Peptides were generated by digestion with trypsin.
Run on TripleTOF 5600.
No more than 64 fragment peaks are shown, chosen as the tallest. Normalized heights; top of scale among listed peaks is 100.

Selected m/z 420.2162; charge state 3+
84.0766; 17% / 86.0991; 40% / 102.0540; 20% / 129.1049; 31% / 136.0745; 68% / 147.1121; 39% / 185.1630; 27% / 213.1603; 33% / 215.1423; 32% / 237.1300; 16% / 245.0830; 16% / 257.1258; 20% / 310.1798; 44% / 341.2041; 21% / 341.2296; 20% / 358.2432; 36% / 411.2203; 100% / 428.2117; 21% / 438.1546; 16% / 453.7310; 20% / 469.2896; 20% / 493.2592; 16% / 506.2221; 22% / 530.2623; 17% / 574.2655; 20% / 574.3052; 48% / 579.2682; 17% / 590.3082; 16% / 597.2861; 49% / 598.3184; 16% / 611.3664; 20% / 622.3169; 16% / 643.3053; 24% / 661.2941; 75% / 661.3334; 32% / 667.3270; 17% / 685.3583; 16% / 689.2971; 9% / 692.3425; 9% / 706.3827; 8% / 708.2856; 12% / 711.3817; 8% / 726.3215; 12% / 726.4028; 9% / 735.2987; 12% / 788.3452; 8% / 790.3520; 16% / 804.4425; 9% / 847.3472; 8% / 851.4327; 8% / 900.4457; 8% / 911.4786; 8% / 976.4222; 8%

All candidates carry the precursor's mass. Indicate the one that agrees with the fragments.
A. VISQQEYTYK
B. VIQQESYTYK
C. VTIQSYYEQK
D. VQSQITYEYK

Result: B, VIQQESYTYK. How many b and y ions does each candidate match? 5 for A, 7 for B, 1 for C and 2 for D.

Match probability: 99%
Fragment assignments: y1+ 147.1121; y2+ 310.1798; y3+ 411.2203; y6+ 790.3520; b2+ 213.1603; b5+ 598.3184; b6+ 685.3583; y5-H2O+ 643.3053; a2+ 185.1630; imm. L/I 86.0991; imm. E 102.0540; imm. Y 136.0745